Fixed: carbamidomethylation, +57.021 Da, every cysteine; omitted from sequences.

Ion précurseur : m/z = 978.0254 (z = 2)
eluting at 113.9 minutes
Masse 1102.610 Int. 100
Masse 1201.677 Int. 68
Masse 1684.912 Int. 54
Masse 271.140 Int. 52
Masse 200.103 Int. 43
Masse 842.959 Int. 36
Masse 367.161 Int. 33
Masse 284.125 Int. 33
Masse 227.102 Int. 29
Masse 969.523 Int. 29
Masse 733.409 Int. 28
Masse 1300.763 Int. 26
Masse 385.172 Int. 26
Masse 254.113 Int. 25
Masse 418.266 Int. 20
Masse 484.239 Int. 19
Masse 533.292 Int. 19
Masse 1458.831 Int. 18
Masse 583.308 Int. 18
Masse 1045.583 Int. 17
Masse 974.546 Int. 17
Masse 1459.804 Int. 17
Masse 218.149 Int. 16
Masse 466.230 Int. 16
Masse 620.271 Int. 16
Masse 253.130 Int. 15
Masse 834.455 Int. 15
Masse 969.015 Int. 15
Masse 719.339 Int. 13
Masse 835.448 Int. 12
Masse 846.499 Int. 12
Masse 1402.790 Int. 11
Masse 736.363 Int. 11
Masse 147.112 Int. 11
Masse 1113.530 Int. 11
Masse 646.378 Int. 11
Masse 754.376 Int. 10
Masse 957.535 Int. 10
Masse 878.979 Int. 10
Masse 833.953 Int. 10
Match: QAAPEGTVVGAQISIDSLAK
Match confidence: almost certain
Modifications: none
Monoisotopic mass: 1954.0371 Da
Matched intensity: 85%
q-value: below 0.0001
Order taken from the database: Q1-A2, P4-E5, G6-T7, S17-L18
Fragment matches:
- 147.112: y1
- 200.103: b2
- 218.149: y2
- 227.102: internal-PE
- 253.130: b3-H2O
- 254.113: b3-NH3
- 271.140: b3
- 284.125: internal-PEG
- 385.172: internal-PEGT
- 418.266: y4
- 484.239: internal-PEGTV
- 533.292: y5
- 583.308: internal-PEGTVV
- 646.378: y6
- 733.409: y7
- 736.363: b8-H2O
- 754.376: b8
- 833.953: y17-H2O 2+
- 834.455: y17-NH3 2+
- 842.959: y17 2+
- 846.499: y8
- 957.535: y9-NH3
- 969.015: p-H2O 2+
- 969.523: p-NH3 2+
- 974.546: y9
- 1045.583: y10
- 1102.610: y11
- 1201.677: y12
- 1300.763: y13
- 1458.831: y15
- 1684.912: y17

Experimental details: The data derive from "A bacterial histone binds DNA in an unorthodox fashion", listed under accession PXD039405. Recorded for this sample: organism: Bdellovibrio bacteriovorus; material: cells; extract: whole cell extract; method: Q Exactive, HCD, 120 min gradient. Digested with trypsin. Peptide fragmentation: HCD.